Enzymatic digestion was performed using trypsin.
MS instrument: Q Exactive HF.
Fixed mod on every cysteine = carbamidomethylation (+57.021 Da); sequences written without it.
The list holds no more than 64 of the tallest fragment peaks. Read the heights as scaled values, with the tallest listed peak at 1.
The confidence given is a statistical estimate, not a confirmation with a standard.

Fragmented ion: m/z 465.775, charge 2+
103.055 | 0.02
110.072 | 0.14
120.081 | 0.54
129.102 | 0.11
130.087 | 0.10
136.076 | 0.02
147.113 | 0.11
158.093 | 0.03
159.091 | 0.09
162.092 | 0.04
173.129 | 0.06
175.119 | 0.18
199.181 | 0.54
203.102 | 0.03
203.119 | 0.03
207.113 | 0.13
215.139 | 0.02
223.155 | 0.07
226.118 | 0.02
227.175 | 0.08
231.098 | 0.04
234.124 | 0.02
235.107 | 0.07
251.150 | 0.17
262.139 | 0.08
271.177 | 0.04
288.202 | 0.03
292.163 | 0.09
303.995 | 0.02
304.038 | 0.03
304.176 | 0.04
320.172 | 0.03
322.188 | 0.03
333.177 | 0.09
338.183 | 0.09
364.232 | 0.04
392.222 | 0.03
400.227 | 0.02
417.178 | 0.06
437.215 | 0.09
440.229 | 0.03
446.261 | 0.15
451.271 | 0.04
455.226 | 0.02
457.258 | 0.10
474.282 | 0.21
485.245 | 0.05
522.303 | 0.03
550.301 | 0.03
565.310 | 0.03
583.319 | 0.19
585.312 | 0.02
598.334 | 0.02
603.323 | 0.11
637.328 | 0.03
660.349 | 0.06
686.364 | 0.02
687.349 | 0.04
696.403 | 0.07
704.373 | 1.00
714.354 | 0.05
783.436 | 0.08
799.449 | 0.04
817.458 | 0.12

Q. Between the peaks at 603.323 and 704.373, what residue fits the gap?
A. The spacing comes out at 101.050. That corresponds to threonine (T), residue mass 101.048.

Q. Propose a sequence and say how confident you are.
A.
* LITEWLR | 99%

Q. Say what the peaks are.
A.
158.09: y1-NH3
159.09: imm W
175.12: y1
199.18: a2
203.10: TE-CO internal
215.14: IT internal
227.18: b2
231.10: TE internal
271.18: y2-NH3
288.20: y2
400.23: y6-H2O++
417.18: TEW internal
474.28: y3
585.31: y4-H2O
603.32: y4
686.36: y5-H2O
687.35: y5-NH3
704.37: y5
799.45: y6-H2O
817.46: y6

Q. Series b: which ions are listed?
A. b2.

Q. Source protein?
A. O-acetylhomoserine (Thiol)-lyase (metY, A0AAI8ML10), residues 267 to 273.

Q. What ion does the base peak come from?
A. That's y5 at m/z 704.373, in other words the last 5 residues (TEWLR), charge 1+.

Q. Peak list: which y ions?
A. y1, y2, y3, y4, y5 and y6.